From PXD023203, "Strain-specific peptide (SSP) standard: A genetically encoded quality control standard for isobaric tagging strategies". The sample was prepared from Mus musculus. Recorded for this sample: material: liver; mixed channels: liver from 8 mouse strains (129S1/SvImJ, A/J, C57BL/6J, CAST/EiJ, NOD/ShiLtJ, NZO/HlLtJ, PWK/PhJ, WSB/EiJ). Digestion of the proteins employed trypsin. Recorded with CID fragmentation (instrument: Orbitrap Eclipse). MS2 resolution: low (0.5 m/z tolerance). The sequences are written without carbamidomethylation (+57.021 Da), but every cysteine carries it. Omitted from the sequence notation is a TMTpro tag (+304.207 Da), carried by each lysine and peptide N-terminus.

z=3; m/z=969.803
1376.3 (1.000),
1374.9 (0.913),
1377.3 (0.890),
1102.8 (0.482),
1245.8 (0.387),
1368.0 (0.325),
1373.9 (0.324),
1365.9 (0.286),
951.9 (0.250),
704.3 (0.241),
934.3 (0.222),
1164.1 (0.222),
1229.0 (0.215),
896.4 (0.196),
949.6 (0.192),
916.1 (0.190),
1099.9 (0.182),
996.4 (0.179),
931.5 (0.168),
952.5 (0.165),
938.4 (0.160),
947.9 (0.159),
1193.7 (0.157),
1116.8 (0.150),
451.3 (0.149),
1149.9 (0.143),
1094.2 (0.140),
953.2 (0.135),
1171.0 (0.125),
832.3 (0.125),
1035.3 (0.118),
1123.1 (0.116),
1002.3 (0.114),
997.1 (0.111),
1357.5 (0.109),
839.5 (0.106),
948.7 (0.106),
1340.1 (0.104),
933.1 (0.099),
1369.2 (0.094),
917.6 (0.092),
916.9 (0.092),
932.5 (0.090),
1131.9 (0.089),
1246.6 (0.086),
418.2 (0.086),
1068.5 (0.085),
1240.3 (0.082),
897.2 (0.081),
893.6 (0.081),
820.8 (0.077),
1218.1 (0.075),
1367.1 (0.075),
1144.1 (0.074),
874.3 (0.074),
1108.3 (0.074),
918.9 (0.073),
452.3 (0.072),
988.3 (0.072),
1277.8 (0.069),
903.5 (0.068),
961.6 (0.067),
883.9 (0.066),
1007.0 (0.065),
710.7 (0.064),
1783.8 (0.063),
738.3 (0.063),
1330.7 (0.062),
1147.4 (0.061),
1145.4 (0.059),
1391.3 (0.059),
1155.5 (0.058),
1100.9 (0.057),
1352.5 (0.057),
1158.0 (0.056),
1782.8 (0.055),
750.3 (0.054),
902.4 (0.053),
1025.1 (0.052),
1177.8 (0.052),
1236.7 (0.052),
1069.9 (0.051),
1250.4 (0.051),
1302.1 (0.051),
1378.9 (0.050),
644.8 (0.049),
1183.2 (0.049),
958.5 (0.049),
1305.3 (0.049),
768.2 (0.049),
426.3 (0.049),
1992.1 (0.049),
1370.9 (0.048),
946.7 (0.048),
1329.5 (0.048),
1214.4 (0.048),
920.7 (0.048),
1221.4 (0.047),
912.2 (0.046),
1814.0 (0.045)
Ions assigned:
418.2	b1
451.3	y1
704.3	b4
820.8	b13^2
839.5	y4
896.4	b14^2
917.6	y12^2
953.2	y13^2
996.4	y14^2
1002.3	y5
1035.3	b16^2
1099.9	b17^2
1102.8	y16^2
1229.0	b19^2
1245.8	y19^2
Proposed peptide: LGTQPDSASSTYQENYEQMK, carrying a sodium ion in place of a proton (+21.982 Da) at an undetermined site [0.90]
Taxon: Mus musculus